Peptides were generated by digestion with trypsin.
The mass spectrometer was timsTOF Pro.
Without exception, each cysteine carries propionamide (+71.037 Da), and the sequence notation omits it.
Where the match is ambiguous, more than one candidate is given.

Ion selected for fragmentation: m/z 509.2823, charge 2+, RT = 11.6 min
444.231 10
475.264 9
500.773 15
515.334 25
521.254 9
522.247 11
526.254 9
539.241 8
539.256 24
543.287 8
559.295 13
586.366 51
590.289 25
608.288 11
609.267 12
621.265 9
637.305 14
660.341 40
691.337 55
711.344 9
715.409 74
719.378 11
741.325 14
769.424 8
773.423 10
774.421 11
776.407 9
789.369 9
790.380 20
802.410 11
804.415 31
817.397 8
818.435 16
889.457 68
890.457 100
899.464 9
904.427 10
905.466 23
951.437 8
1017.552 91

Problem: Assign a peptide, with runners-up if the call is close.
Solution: KCEALAVGR (prob. 99%)

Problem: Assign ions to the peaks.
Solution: 515.33: y5; 586.37: y6; 715.41: y7; 889.46: y8; 500.77: p-NH3++; 1017.55: p

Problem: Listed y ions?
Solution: y5, y6, y7 and y8.

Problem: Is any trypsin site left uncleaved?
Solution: The count is 1, after K1.